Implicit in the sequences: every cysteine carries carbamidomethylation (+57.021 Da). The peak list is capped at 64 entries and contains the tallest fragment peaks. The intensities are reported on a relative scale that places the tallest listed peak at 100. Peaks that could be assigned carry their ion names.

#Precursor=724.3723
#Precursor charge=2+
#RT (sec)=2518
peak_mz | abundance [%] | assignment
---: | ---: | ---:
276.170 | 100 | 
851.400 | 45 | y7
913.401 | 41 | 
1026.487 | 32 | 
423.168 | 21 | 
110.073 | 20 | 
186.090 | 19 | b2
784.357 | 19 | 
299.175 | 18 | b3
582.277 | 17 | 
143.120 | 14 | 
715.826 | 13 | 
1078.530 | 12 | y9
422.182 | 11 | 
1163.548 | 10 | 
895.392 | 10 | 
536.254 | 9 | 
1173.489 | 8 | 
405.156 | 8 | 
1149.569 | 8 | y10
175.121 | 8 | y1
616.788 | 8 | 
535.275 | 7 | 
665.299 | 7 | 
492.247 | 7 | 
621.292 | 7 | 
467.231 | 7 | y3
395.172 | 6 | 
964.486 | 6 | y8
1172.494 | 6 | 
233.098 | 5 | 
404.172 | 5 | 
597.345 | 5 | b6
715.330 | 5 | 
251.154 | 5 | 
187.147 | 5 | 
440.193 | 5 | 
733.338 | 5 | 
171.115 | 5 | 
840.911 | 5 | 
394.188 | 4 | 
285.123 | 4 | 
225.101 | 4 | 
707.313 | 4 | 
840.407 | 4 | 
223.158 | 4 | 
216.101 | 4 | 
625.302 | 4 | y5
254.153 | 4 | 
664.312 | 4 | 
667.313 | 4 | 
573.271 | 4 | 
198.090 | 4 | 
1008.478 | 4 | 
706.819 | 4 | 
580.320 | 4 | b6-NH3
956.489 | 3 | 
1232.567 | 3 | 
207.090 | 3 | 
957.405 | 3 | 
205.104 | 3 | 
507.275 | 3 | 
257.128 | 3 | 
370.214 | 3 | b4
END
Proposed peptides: {"ANLANLPEGTYER": 0.99}
Formula: C62H98N18O22; Precursor error: +13.6 ppm; Share of listed intensity explained: 22%; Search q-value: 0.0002; From protein: DNA mismatch repair protein MutS (mutS, A0AAW9K4J7); Position in protein: 473-485; Measured neutral mass: 1446.730 Da; Order not fixed by the main ion series: A1-N2, P7-E8, G9-T10, Y11-E12

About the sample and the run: Conditions of this sample: material: bacterial cells; medium: meat simulation medium; time: exponential growth phase. Digestion enzyme: trypsin. MS instrument: Q Exactive HF-X | fragmentation: HCD.